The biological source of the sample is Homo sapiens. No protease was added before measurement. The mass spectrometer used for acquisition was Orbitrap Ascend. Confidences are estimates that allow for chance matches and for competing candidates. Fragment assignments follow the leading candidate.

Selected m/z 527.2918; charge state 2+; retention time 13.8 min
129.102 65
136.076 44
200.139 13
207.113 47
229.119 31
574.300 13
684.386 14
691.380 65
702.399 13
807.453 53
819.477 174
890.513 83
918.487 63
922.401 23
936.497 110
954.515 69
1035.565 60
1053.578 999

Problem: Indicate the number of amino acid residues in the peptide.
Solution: 9 amino acid residues.

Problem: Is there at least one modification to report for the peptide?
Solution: None to report.

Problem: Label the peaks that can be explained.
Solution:
691.380  y6+
819.477  y7+
890.513  y8+
807.453  b7+
936.497  b8+
229.119  y2-H2O+
918.487  b8-H2O+
207.113  a2+
1053.578  precursor+
136.076  Y immonium

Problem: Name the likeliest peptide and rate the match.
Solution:
1. YAKGKMKEV - 99%

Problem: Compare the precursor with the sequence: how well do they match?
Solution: The computed m/z is 527.2917; the error is therefore +0.2 ppm.

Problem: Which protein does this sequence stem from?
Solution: Arrestin domain-containing protein 3 (ARRDC3, Q96B67), residues 235 to 243.